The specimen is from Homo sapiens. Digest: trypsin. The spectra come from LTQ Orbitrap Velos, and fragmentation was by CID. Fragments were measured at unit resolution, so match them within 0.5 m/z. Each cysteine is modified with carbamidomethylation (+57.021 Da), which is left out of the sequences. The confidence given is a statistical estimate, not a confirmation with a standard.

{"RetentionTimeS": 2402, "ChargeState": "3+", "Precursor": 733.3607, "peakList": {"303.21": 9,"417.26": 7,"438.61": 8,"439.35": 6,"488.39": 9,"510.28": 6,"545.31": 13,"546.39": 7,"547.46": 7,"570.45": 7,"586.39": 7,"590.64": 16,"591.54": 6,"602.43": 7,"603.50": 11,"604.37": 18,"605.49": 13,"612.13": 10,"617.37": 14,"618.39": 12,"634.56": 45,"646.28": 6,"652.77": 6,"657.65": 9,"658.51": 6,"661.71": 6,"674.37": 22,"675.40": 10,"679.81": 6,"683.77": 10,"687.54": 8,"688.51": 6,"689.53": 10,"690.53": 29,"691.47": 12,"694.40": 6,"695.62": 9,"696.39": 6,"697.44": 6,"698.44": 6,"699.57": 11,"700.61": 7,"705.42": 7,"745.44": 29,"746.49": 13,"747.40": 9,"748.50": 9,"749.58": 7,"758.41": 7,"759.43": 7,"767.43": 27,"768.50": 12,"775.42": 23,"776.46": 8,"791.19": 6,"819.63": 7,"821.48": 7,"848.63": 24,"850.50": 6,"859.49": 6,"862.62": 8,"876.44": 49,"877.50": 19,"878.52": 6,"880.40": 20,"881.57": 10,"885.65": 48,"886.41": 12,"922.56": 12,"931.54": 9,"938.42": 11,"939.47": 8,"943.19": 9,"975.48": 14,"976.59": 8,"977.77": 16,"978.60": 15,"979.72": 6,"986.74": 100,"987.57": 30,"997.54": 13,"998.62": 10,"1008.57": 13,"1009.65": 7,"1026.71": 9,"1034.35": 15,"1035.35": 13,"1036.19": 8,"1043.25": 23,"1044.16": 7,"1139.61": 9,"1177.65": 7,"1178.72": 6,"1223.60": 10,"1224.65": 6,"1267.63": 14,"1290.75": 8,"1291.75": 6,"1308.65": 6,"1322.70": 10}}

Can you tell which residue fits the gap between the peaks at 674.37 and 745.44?
Taking the difference yields 71.07, in agreement with alanine (A), residue mass 71.04.

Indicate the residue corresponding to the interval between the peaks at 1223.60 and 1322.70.
The gap amounts to 99.10; the matching residue is valine (V) at residue mass 99.07.

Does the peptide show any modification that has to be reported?
No modification to report.

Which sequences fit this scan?
#1 ILSDMRSQYEVMAEQNRK, probability 99%

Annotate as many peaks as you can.
303.21 [y2]; 417.26 [y3]; 488.39 [y8^2]; 545.31 [y4]; 603.50 [b10-H2O^2]; 634.56 [y10^2]; 674.37 [y5]; 675.40 [y5 iso1]; 745.44 [y6]; 746.49 [y6 iso1]; 775.42 [a7]; 859.49 [y7-NH3]; 876.44 [y7]; 877.50 [y7 iso1]; 885.65 [y14^2]; 931.54 [b8]; 943.19 [y15^2]; 975.48 [y8]; 976.59 [y8 iso1]; 986.74 [y16^2]; 1026.71 [b17^2]; 1043.25 [y17^2]; 1223.60 [b10]; 1224.65 [b10 iso1]; 1267.63 [y10]; 1322.70 [b11]